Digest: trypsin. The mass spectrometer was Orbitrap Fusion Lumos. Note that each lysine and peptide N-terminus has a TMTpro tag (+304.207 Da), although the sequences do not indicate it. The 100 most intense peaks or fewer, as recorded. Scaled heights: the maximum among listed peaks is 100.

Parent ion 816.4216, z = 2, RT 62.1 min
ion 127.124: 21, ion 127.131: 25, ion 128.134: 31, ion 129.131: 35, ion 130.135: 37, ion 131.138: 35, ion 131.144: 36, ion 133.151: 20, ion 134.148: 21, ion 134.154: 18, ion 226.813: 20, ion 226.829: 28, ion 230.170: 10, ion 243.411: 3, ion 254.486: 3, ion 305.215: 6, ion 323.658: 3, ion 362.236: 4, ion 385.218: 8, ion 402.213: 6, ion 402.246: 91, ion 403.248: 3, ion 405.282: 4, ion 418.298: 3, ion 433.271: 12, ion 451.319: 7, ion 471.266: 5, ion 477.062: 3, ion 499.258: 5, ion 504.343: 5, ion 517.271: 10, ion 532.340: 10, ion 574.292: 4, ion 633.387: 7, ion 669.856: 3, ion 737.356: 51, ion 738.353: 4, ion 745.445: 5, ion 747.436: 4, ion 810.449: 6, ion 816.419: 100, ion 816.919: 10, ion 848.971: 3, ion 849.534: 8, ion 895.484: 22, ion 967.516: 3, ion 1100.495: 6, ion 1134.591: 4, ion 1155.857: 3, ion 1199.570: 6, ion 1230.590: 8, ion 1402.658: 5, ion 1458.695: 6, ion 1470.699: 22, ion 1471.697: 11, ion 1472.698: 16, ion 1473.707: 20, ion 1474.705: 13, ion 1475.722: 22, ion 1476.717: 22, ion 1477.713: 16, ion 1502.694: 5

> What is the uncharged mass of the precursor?
1630.829 Da, where the mass equals 2 times (m/z − 1.00728).

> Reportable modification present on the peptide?
Yes, it is modified: deamidation on N9.

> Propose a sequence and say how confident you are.
- GAVTFDYGN[+0.9840]NLR [almost certain, 99%]

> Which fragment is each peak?
reporter ion 127.12, reporter ion 127.13, reporter ion 128.13, reporter ion 129.13, reporter ion 130.14, reporter ion 131.14, reporter ion 131.14, reporter ion 133.15, reporter ion 134.15, reporter ion 134.15, whole tag 305.22, b1+ 362.24, y3-NH3+ 385.22, y3+ 402.25, y3+ isotope 403.25, a2+ 405.28, b2+ 433.27, y4-H2O+ 499.26, a3+ 504.34, y4+ 517.27, b3+ 532.34, y5+ 574.29, b4+ 633.39, y6+ 737.36, y6+ isotope 738.35, p++ 816.42, p++ isotope 816.92, b6+ 895.48, y9+ 1100.50, y10+ 1199.57, b9+ 1230.59

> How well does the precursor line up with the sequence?
The calculated value is m/z 816.4211, and the resulting error is +0.7 ppm.

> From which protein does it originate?
Urocanate hydratase (hutU, Q6MJM2), residues 314 to 325.

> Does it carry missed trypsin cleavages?
No missed cleavages.

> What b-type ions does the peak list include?
b1, b2, b3, b4, b6 and b9.